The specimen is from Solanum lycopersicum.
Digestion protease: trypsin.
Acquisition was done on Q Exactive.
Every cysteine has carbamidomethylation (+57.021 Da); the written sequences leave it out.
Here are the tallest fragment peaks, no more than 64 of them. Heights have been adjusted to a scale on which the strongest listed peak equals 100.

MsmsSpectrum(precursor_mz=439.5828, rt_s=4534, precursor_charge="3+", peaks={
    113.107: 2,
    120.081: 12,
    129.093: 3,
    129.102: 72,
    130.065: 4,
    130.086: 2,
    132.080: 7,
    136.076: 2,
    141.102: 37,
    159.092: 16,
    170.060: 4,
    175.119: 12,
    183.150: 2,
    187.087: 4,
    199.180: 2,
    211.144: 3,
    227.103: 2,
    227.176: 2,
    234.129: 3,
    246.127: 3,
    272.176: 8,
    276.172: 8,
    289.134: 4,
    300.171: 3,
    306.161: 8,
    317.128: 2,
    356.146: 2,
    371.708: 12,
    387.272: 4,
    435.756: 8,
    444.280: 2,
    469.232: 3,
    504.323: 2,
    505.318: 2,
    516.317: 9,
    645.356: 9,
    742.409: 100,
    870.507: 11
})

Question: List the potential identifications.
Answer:
#1 LWFKPEELVR | 98%

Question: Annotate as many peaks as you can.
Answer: imm. F = 120.081, imm. W = 159.092, y1 = 175.119, PE internal = 227.103, a2 = 272.176, FK internal = 276.172, b2 = 300.171, PEE internal = 356.146, y6^2 = 371.708, y3 = 387.272, y7^2 = 435.756, PEEL internal = 469.232, y4 = 516.317, y5 = 645.356, y6 = 742.409, y7 = 870.507

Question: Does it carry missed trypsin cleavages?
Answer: There are none.

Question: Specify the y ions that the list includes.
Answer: y1, y3, y4, y5, y6 and y7.

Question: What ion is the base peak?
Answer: m/z 742.409 corresponds to y6, i.e. the last 6 residues (PEELVR), charge 1+.